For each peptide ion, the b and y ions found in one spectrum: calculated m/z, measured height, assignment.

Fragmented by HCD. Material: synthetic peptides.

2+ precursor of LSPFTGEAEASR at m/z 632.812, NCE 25
* 175.119 <4> [y1]
* 201.123 <32> [b2]
* 262.151 <4> [y2]
* 298.176 <2> [b3]
* 333.188 <9> [y3]
* 410.693 <2> [y8^2]
* 445.245 <6> [b4]
* 462.231 <11> [y4]
* 484.228 <5> [y9^2]
* 532.754 <999> [y10^2]
* 546.292 <9> [b5]
* 576.270 <71> [y11^2]
* 603.314 <2> [b6]
* 662.310 <14> [y6]
* 719.332 <72> [y7]
* 732.356 <3> [b7]
* 820.380 <102> [y8]
* 967.448 <30> [y9]
* 1003.473 <1> [b10]
* 1064.501 <58> [y10]
* 1151.533 <4> [y11]

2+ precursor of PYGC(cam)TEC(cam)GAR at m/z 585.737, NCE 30
* 175.119 <87> [y1]
* 261.123 <172> [b2]
* 303.178 <19> [y3]
* 318.145 <69> [b3]
* 427.168 <20> [y7^2]
* 463.208 <57> [y4]
* 478.175 <17> [b4]
* 537.211 <47> [y9^2]
* 592.251 <66> [y5]
* 693.298 <162> [y6]
* 853.329 <139> [y7]
* 910.351 <999> [y8]
* 1073.414 <537> [y9]

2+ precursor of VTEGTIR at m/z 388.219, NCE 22
* 175.119 <659> [y1]
* 201.123 <433> [b2]
* 338.685 <165> [y6^2]
* 446.272 <325> [y4]
* 575.315 <999> [y5]
* 676.362 <574> [y6]

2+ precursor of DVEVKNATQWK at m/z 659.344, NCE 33
* 147.113 <334> [y1]
* 215.103 <834> [b2]
* 317.171 <7> [y5^2]
* 333.192 <477> [y2]
* 344.145 <999> [b3]
* 429.222 <15> [b8^2]
* 438.240 <210> [y7^2]
* 443.214 <130> [b4]
* 461.251 <91> [y3]
* 487.775 <223> [y8^2]
* 552.296 <218> [y9^2]
* 562.298 <175> [y4]
* 571.309 <20> [b5]
* 586.291 <13> [b10^2]
* 601.830 <175> [y10^2]
* 633.336 <162> [y5]
* 685.352 <52> [b6]
* 747.378 <504> [y6]
* 756.389 <47> [b7]
* 857.436 <53> [b8]
* 875.473 <509> [y7]
* 974.542 <208> [y8]
* 985.495 <64> [b9]
* 1103.584 <149> [y9]
* 1171.574 <12> [b10]

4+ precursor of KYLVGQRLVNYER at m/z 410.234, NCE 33
* 175.119 <999> [y1]
* 234.116 <54> [y3^2]
* 292.166 <98> [b2]
* 304.162 <293> [y2]
* 405.250 <535> [b3]
* 423.253 <215> [b7^2]
* 467.225 <280> [y3]
* 475.264 <81> [y7^2]
* 479.795 <112> [b8^2]
* 529.329 <67> [b9^2]
* 539.294 <112> [y8^2]
* 567.804 <558> [y9^2]
* 581.268 <177> [y4]
* 586.351 <61> [b10^2]
* 617.339 <60> [y10^2]
* 680.336 <18> [y5]
* 793.420 <31> [y6]

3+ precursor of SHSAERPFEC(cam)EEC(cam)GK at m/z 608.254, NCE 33
* 147.113 <76> [y1]
* 204.134 <149> [y2]
* 225.098 <775> [b2]
* 312.130 <62> [b3]
* 334.659 <15> [b6^2]
* 364.165 <174> [y3]
* 383.167 <5> [b4]
* 391.644 <3> [y6^2]
* 456.720 <5> [b8^2]
* 493.208 <51> [y4]
* 512.210 <13> [b5]
* 521.241 <22> [b9^2]
* 578.226 <15> [y9^2]
* 601.256 <21> [b10^2]
* 622.250 <25> [y5]
* 656.276 <42> [y10^2]
* 665.778 <41> [b11^2]
* 668.311 <10> [b6]
* 720.798 <39> [y11^2]
* 730.299 <30> [b12^2]
* 756.316 <240> [y12^2]
* 782.281 <50> [y6]
* 799.832 <999> [y13^2]
* 810.314 <9> [b13^2]
* 838.825 <6> [b14^2]
* 868.362 <7> [y14^2]
* 911.323 <19> [y7]
* 1041.475 <8> [b9]
* 1058.392 <8> [y8]
* 1155.445 <49> [y9]
* 1330.548 <5> [b11]
* 1459.591 <5> [b12]

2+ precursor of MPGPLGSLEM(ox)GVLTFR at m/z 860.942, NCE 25
* 175.119 <105> [y1]
* 229.101 <119> [b2]
* 286.122 <32> [b3]
* 322.187 <51> [y2]
* 423.235 <193> [y3]
* 496.259 <147> [b5]
* 536.319 <181> [y4]
* 553.280 <42> [b6]
* 692.409 <107> [y6]
* 718.384 <363> [y13^2]
* 746.895 <852> [y14^2]
* 753.396 <51> [b8]
* 795.421 <999> [y15^2]
* 839.444 <171> [y7]
* 882.439 <107> [b9]
* 968.487 <173> [y8]
* 1081.571 <116> [y9]
* 1168.603 <179> [y10]
* 1185.564 <37> [b12]
* 1225.625 <311> [y11]
* 1298.648 <41> [b13]
* 1492.783 <188> [y14]

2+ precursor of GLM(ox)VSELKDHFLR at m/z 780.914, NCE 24
* 175.119 <374> [y1]
* 318.148 <612> [b3]
* 417.217 <169> [b4]
* 435.271 <182> [y3]
* 572.330 <999> [y4]
* 622.343 <224> [y10^2]
* 633.291 <254> [b6]
* 687.357 <580> [y5]
* 695.861 <671> [y11^2]
* 746.375 <230> [b7]
* 815.452 <628> [y6]
* 928.536 <408> [y7]
* 989.497 <725> [b9]
* 1057.579 <316> [y8]
* 1144.611 <677> [y9]
* 1243.679 <520> [y10]
* 1386.709 <161> [b12]

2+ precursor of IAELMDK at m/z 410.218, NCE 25
* 147.113 <39> [y1]
* 185.128 <315> [b2]
* 262.140 <117> [y2]
* 314.171 <85> [b3]
* 318.157 <2> [y5^2]
* 353.676 <8> [y6^2]
* 393.180 <125> [y3]
* 427.255 <9> [b4]
* 506.264 <164> [y4]
* 558.296 <1> [b5]
* 635.307 <658> [y5]
* 673.323 <2> [b6]
* 706.344 <999> [y6]

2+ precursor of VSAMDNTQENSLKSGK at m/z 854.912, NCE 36
* 147.113 <180> [y1]
* 187.108 <162> [b2]
* 204.134 <381> [y2]
* 258.145 <274> [b3]
* 291.166 <999> [y3]
* 419.261 <687> [y4]
* 532.345 <133> [y5]
* 619.377 <126> [y6]
* 733.420 <179> [y7]
* 862.463 <403> [y8]
* 990.521 <123> [y9]
* 1091.569 <180> [y10]
* 1205.612 <343> [y11]
* 1320.639 <304> [y12]

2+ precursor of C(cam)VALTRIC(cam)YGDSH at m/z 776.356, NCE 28
* 156.077 <999> [y1]
* 243.109 <731> [y2]
* 260.106 <286> [b2]
* 331.143 <299> [b3]
* 358.136 <69> [y3]
* 415.157 <175> [y4]
* 444.228 <41> [b4]
* 487.749 <16> [b8^2]
* 554.746 <15> [y9^2]
* 578.221 <138> [y5]
* 611.288 <27> [y10^2]
* 646.806 <121> [y11^2]
* 655.305 <16> [b11^2]
* 696.340 <44> [y12^2]
* 701.376 <102> [b6]
* 738.251 <88> [y6]
* 814.460 <76> [b7]
* 851.335 <49> [y7]
* 974.491 <98> [b8]
* 1007.436 <69> [y8]
* 1108.484 <128> [y9]
* 1137.554 <121> [b9]
* 1194.576 <54> [b10]
* 1221.568 <102> [y10]
* 1292.605 <280> [y11]
* 1309.603 <622> [b11]
* 1391.674 <11> [y12]
* 1396.635 <322> [b12]

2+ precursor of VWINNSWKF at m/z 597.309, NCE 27
* 166.086 <118> [y1]
* 286.155 <601> [b2]
* 294.181 <121> [y2]
* 399.239 <30> [b3]
* 454.735 <12> [y7^2]
* 480.261 <45> [y3]
* 513.282 <11> [b4]
* 547.775 <95> [y8^2]
* 567.293 <48> [y4]
* 681.336 <57> [y5]
* 714.357 <26> [b6]
* 795.378 <370> [y6]
* 900.436 <23> [b7]
* 908.462 <999> [y7]
* 1028.531 <11> [b8]
* 1094.542 <209> [y8]

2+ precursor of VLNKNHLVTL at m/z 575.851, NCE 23
* 132.102 <53> [y1]
* 213.160 <270> [b2]
* 233.150 <590> [y2]
* 327.203 <45> [b3]
* 332.218 <99> [y3]
* 353.703 <97> [b6^2]
* 410.245 <460> [b7^2]
* 445.302 <30> [y4]
* 455.298 <16> [b4]
* 459.780 <999> [b8^2]
* 469.775 <248> [y8^2]
* 510.303 <679> [b9^2]
* 526.317 <230> [y9^2]
* 569.341 <24> [b5]
* 582.361 <31> [y5]
* 696.404 <43> [y6]
* 706.399 <360> [b6]
* 819.484 <317> [b7]
* 824.499 <72> [y7]
* 918.552 <544> [b8]
* 938.542 <340> [y8]
* 1051.626 <25> [y9]

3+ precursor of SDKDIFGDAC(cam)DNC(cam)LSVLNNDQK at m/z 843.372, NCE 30
* 147.113 <143> [y1]
* 275.171 <175> [y2]
* 331.161 <50> [b3]
* 390.198 <140> [y3]
* 446.188 <156> [b4]
* 504.241 <194> [y4]
* 559.272 <308> [b5]
* 618.284 <473> [y5]
* 706.341 <230> [b6]
* 731.368 <739> [y6]
* 749.782 <209> [b13^2]
* 830.437 <313> [y7]
* 878.389 <111> [b8]
* 917.469 <999> [y8]
* 949.426 <87> [b9]
* 1030.553 <311> [y9]
* 1190.583 <65> [y10]
* 1419.653 <87> [y12]